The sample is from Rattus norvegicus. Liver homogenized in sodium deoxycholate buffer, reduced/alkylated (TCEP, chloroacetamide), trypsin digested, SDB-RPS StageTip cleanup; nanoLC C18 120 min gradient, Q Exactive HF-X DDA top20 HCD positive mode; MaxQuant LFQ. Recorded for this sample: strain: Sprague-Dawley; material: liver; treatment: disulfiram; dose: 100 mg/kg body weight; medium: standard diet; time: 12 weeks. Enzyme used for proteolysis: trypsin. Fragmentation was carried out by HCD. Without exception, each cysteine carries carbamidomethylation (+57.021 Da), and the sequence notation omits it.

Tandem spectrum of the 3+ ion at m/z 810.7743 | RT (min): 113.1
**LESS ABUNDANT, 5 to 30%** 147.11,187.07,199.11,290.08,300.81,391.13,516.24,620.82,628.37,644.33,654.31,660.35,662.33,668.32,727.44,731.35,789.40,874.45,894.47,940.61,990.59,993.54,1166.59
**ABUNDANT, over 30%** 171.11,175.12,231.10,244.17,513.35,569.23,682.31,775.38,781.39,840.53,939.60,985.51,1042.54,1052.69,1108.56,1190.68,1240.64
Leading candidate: KLPLAPALGEAEPTGPVETSDLPK
Certainty: 0.90
Modified residues: none; Explained intensity: 25%; Bonds covered: 8 of 23; From protein: Cyclin-K (Ccnk, A1L1L5); Position in protein: 384-407; Protein's organism: Rattus norvegicus; Neutral mass: 2429.301 Da
Identified fragments: y1 147.11 | y2 244.17 | y12^2+ 620.82 | y6 660.35 | y7 789.40 | y9 985.51 | b10 990.59 | y10 1042.54 | b12 1190.68 | y12 1240.64